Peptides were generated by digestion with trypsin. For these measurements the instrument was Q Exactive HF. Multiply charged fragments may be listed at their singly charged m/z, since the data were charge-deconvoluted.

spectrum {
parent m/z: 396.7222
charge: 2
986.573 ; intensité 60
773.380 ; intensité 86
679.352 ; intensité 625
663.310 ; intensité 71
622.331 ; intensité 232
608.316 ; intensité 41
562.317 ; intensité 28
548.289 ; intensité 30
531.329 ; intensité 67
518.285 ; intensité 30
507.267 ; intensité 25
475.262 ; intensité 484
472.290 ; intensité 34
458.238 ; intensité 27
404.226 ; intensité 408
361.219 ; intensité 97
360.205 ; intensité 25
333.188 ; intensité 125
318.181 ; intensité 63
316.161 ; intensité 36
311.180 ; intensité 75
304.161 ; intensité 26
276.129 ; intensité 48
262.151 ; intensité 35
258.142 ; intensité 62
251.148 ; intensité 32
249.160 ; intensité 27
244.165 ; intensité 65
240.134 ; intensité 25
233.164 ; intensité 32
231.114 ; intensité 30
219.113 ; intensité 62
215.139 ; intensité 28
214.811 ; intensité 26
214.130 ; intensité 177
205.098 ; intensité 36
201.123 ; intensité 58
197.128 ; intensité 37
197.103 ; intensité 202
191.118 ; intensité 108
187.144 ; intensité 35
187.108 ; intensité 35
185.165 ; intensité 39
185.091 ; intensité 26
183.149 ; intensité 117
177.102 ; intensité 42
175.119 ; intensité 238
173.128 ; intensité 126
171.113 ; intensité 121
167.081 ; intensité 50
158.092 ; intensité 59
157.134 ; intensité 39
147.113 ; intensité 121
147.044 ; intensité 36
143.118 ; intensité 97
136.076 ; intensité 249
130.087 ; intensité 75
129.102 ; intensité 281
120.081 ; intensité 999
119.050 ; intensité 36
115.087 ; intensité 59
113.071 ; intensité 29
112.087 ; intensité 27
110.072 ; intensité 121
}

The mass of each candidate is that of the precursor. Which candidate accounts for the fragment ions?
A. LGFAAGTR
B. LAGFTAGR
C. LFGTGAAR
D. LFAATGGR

LGFAAGTR, labeled A.

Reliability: almost certain
Ion assignments:
- imm(F), 120.081
- y7, 679.352
- y5, 475.262
- y4, 404.226
- y1, 175.119
- y6, 622.331
- y3, 333.188
- b2, 171.113
- int FA-28, 191.118
- a2, 143.118
- b3, 318.181
- int FA, 219.113
- y1-17, 158.092
- int GF-28, 177.102
- y3-17, 316.161
- int GF, 205.098
- y5-17, 458.238
- imm(R-17), 112.087